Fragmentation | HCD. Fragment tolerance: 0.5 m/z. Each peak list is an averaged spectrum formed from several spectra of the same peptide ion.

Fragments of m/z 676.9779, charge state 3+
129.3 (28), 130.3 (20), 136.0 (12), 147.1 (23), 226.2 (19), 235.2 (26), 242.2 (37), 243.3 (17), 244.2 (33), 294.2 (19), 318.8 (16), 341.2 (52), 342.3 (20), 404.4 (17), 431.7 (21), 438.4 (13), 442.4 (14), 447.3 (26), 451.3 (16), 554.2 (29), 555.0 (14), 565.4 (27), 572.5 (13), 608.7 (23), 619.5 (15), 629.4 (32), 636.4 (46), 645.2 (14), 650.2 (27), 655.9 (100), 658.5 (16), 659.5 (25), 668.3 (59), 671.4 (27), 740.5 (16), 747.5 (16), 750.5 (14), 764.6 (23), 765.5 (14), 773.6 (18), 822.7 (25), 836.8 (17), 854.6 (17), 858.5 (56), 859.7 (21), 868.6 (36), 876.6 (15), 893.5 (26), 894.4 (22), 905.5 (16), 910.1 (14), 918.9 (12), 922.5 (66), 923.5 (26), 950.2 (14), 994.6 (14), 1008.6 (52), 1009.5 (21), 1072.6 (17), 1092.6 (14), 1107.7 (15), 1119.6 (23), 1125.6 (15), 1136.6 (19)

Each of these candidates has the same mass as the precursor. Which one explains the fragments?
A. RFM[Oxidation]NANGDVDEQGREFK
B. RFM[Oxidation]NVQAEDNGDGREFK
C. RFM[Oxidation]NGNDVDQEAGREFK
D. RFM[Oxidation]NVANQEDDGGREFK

A: RFM[Oxidation]NANGDVDEQGREFK.

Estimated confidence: 0.99
Fragment ions: 922.5: b8, 1008.6: y8, 636.4: y5, 868.6: b15++, 565.4: b4, 893.5: y7, 447.3: y7++, 923.5: b8 isotope, 147.1: y1, 764.6: y6, 1009.5: y8 isotope, 226.2: b3++, 294.2: y2, 1136.6: b10, 404.4: b7++, 854.6: y15-H2O++, 747.5: y6-NH3, 451.3: b3, 318.8: b5++ or y5++, 1107.7: y9, 750.5: b6, 765.5: y6 isotope